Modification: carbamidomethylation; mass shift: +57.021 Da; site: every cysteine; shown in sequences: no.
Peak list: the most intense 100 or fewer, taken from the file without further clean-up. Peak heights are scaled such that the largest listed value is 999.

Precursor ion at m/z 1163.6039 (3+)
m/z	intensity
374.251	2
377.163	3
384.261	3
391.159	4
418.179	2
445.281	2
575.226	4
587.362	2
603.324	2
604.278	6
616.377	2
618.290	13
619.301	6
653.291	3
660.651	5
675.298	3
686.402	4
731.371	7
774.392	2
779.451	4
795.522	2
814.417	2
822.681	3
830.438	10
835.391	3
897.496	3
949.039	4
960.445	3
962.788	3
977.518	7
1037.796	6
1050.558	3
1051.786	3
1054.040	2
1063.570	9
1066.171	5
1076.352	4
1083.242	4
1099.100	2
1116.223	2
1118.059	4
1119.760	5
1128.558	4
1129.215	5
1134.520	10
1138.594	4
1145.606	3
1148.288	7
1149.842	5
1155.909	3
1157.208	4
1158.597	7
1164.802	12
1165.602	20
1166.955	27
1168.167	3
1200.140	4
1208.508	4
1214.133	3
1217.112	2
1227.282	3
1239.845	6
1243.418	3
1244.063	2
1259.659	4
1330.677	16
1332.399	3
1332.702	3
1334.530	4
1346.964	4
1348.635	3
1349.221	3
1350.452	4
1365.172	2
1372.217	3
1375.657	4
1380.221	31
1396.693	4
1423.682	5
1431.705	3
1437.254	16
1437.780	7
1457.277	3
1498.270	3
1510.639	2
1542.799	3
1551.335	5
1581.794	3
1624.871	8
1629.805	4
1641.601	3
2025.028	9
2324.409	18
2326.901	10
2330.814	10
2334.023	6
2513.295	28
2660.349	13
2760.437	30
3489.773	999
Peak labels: 374.251 y3 +KAR | 587.362 y5 +VN | 391.159 b3 +DQF | 618.290 b5 +NL | 731.371 b6 +I | 830.438 b7 +V | 977.518 b8 +F | 1165.602 b10 +ST | 1138.594 y11-H2O | 1437.780 y14-H2O | 1054.040 y19-NH3^2 | 1348.635 b12-NH3 | 1158.597 b20-NH3^2
Candidate sequences:
1. DQFNLIVFSTEATQWRPSLVPASAENVNKAR (60%)
2. another sequence or form (40%)
Neutral mass: 3487.790 Da

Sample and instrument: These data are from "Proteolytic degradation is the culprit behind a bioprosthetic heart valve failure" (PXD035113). Sampled organism(s): Homo sapiens. Digested with trypsin. Tandem mass spectra were obtained on maXis.